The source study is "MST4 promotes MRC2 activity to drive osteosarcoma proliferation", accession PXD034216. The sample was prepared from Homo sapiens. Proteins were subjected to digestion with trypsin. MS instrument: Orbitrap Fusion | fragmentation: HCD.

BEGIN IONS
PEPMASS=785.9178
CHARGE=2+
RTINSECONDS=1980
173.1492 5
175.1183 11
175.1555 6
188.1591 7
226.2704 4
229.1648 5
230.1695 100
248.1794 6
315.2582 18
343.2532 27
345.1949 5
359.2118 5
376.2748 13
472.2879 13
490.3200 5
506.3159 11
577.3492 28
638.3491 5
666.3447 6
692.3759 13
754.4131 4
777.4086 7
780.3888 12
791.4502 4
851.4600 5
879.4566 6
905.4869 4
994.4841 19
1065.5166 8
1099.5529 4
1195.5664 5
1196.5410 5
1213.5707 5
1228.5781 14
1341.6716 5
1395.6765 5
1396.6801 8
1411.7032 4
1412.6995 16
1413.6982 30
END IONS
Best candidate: (+229.16)-LYC(+57.02)NVDSNK(+229.16)
Est. probability: 0.99
Not ruled out: none in contention
Modifications: a TMT 6/10/11-plex tag on the N-terminus, carbamidomethylation on C3 and a TMT 6/10/11-plex tag on K9
Molecular formula: C62[13C]8H113N15[15N]2O21S
Theoretical neutral mass: 1569.8227 Da
Intensity explained: 67%
Bonds covered: 8 of 8
Source protein: Exosome complex component 10 (EXOSC10, Q01780)
Position in protein: 409-417
Protein's organism: Homo sapiens
Matched peaks:
230.1695 tag ion
315.2582 a1
343.2532 b1
376.2748 y1
490.3200 y2
506.3159 b2
577.3492 y3
638.3491 a3
666.3447 b3
692.3759 y4
777.4086 prec-NH3^2
780.3888 b4
791.4502 y5
851.4600 a5
879.4566 b5
905.4869 y6
994.4841 b6
1065.5166 y7
1195.5664 b8
1228.5781 y8